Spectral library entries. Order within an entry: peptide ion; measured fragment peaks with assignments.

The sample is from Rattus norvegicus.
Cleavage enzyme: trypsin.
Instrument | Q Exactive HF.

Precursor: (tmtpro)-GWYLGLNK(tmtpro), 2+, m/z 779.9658
(1558.918,100) p; (1401.791,83); (1397.774,79); (451.320,61) y1; (418.299,48); (323.225,47); (305.214,44) tag ion; (110.071,41)
(1040.642,41); (711.379,40) b3; (735.469,37) y4; (120.081,36); (824.463,30) b4; (230.170,29); (518.370,25); (136.076,24) Y immonium
(233.180,24); (881.483,21) b5; (848.552,21) y5; (548.317,20) b2; (565.363,19) y2; (362.236,19) b1; (994.567,18) b6; (388.288,18)
(420.241,15); (683.383,15) a3; (1011.616,14) y6; (843.520,14); (348.257,13); (661.384,13); (519.345,12); (1108.609,12) b7
(390.304,12); (1383.771,11); (648.352,9); (517.367,9); (461.304,9); (232.177,9); (632.430,9); (520.322,9) a2
(440.283,9); (155.081,8); (159.092,8) W immonium; (763.426,8); (404.283,8); (761.472,8); (678.450,8) y3; (175.119,7)
(406.262,7); (1300.788,7); (1329.756,7); (688.412,7); (796.473,6) a4; (908.506,6); (1379.768,6); (1254.716,6)
(623.432,6); (179.170,6); (564.402,6); (795.421,6); (882.502,6); (1326.744,6); (1540.908,6); (1381.752,6)
Est. probability: 99%